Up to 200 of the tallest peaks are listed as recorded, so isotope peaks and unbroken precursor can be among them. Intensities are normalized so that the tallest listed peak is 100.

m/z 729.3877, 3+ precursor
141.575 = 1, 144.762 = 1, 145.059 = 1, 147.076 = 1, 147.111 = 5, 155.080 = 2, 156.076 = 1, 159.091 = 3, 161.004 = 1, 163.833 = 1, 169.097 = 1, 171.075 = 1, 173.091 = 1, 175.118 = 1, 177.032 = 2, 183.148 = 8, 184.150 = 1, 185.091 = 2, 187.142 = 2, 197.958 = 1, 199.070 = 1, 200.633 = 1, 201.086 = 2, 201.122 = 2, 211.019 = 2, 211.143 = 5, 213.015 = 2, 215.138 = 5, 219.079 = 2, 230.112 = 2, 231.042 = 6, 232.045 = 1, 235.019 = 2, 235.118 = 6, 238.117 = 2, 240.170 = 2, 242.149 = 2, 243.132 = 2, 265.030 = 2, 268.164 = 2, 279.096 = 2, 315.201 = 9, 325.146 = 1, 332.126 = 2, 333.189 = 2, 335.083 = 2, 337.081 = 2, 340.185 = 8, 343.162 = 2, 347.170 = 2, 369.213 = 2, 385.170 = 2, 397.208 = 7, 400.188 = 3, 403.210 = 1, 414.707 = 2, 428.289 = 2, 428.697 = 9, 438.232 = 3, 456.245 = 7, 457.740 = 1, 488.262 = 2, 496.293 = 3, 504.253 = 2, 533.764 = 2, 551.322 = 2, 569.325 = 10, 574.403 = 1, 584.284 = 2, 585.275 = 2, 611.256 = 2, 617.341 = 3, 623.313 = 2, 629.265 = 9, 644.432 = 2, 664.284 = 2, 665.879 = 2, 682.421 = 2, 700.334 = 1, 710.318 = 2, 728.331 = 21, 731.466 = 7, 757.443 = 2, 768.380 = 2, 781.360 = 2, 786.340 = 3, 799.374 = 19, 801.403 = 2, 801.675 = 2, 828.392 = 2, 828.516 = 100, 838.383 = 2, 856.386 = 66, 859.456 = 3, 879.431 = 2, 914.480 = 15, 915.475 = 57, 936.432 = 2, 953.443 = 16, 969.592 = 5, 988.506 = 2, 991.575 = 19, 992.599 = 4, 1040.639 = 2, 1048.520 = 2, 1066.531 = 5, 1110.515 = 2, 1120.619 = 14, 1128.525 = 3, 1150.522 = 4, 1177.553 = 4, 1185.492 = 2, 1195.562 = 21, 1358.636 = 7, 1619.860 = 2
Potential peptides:
- HPGSSYVAGPLEYPSASLILK | 99%
Theoretical neutral mass: 2185.1419 Da
Matched intensity: 63%
Cleavages seen: 12 of 20
Precursor neutral mass: 2185.141 Da
Residues whose order the peaks leave open: H1-P2, G3-Y6, V7-A8, A16-L18
Peak annotations:
int GS 145.06
y1 147.11
int PG 155.08
int PL-CO 183.15
int PL-CO isotope 184.15
int PS 185.09
y3^2 187.14
int SL 201.12
int PL 211.14
int LE-CO 215.14
b2 235.12
int LE 243.13
int GPL 268.16
int PLE 340.19
int PSAS 343.16
int GPLE 397.21
b8^2 400.19
b9^2 428.70
int PSASL 456.25
y9^2 496.29
b11^2 533.76
int PSASLI 569.33
b6-H2O 611.26
b6 629.27
y6 644.43
y12^2 665.88
b7-H2O 710.32
y7 731.47
b8-H2O 781.36
b8 799.37
a9 828.39
y8 828.52
b9-H2O 838.38
b9 856.39
b10 953.44
y9 991.58
b11-H2O 1048.52
b11 1066.53
y10 1120.62
b12-H2O 1177.55
b12 1195.56
b13 1358.64

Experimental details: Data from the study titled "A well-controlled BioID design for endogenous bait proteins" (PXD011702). The analysed material came from Homo sapiens. The study develops a BioID proximity-labelling design for endogenous p53 in which a T2A-BirA* module is knocked into the TP53 locus and a base editor converts T2A cleavage into a p53-BirA* fusion, giving isogenic control and bait populations. Endogenous-design samples are compared with forced overexpression of p53-BirA* and parental controls by label-free quantification after doxorubicin treatment, in biological triplicate. Proteolytic enzyme: trypsin. Mass spectrometer: Q Exactive. Peaks come from MaxQuant's processed lists, in which most multiply charged fragments are given as 1+.